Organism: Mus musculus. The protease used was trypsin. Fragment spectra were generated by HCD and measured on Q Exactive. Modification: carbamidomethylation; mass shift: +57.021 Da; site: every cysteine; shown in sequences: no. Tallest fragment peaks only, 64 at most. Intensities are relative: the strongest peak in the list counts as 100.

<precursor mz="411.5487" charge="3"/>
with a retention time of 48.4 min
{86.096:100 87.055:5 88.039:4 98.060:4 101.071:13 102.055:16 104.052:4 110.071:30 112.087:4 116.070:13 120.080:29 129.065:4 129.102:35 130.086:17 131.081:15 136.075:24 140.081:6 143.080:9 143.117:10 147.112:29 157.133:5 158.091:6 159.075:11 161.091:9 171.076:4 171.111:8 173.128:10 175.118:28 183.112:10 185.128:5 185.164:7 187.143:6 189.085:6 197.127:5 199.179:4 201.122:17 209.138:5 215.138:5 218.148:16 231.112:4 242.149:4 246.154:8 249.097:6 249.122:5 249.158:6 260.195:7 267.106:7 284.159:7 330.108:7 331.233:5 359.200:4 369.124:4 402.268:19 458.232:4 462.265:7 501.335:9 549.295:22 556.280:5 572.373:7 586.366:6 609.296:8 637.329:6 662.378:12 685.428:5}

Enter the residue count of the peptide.
12 amino acid residues.

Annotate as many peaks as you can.
86.096  L/I immonium
101.071  a1
102.055  E immonium
104.052  M immonium
129.102  y1-H2O
130.086  y1-NH3
147.112  y1
201.122  y2-NH3
218.148  y2
242.149  internal AVA
330.108  b3-NH3
331.233  y3
402.268  y4
501.335  y5
572.373  y6

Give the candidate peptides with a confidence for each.
QAM(+15.99)GEQAVALAK (prob. 0.99)